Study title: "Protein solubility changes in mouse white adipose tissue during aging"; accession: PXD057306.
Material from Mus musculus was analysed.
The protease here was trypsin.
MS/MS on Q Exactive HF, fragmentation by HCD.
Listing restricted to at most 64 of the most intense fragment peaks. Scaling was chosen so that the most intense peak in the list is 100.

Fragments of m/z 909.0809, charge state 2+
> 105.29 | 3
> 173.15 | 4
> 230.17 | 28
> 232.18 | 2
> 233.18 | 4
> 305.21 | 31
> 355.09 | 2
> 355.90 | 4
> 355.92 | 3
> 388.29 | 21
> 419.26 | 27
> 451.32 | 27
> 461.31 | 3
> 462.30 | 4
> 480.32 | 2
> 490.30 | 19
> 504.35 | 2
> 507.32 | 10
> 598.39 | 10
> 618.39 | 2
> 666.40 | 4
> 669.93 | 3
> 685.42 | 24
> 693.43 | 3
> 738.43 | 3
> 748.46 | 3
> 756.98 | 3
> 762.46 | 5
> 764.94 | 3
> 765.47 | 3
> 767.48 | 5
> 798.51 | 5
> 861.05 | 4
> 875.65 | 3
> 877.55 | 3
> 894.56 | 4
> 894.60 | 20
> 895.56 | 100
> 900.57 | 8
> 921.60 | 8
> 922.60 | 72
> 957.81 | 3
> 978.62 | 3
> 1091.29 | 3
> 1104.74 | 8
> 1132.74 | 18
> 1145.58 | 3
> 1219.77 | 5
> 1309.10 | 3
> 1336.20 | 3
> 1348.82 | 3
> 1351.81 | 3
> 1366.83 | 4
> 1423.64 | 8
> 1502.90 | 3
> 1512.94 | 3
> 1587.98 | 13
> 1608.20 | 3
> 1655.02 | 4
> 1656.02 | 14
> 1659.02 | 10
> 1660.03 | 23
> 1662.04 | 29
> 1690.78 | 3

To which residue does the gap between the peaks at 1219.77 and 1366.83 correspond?
The residue matching the gap of 147.06 is phenylalanine (F), residue mass 147.07.

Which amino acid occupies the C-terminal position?
Lysine, written K.

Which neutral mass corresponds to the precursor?
1816.147 Da, where the mass equals 2 times (m/z − 1.00728).

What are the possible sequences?
[TMTpro]-NAK[TMTpro]PLSFK[TMTpro]
Certainty: confident

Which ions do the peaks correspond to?
895.56: y5
922.60: b3
305.21: tag ion
451.32: y1
419.26: b1
685.42: y3
894.60: a3
490.30: b2
1132.74: b5
598.39: y2
900.57: parent-17^2
1104.74: a5
798.51: y4
1219.77: b6
1366.83: b7
462.30: a2
1348.82: b7-18
877.55: y5-18
504.35: internal AK[TMTpro]